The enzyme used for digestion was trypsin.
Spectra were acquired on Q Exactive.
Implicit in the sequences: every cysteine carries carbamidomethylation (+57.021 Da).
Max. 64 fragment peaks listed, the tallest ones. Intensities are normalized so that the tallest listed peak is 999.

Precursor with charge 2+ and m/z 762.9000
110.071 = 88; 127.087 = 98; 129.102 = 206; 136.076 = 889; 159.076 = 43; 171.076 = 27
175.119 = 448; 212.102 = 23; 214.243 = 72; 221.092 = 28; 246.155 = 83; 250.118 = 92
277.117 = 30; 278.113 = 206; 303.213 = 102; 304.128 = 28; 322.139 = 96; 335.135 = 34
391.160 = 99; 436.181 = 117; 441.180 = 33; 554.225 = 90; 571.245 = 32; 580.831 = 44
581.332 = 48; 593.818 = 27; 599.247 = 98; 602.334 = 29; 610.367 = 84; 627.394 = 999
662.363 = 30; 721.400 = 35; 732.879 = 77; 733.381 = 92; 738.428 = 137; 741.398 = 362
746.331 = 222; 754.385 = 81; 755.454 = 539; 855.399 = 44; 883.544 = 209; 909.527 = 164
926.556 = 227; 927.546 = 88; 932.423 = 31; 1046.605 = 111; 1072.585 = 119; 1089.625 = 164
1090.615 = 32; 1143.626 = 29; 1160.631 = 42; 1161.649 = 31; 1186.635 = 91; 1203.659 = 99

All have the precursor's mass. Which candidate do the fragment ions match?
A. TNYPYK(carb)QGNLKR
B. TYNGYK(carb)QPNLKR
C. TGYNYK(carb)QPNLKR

C = TGYNYK(carb)QPNLKR. The matched b and y ions number 2 for A, 8 for B and 12 for C.

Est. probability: 90%
Peak identities: y1 = 175.119, y2 = 303.213, y5 = 627.394, y6 = 755.454, y7 = 926.556, y8 = 1089.625, y9 = 1203.659, y9^2+ = 602.334, b2 = 159.076, b3 = 322.139, b4 = 436.181, b5 = 599.247, y5-17 = 610.367, y6-17 = 738.428, y7-17 = 909.527, y8-17 = 1072.585, y9-17 = 1186.635, y9-17^2+ = 593.818, b3-18 = 304.128, prec-17^2+ = 754.385, internal PN = 212.102, internal GY = 221.092, internal YN-28 = 250.118, internal YN = 278.113, internal GYN = 335.135, internal YNY = 441.180, imm(Y) = 136.076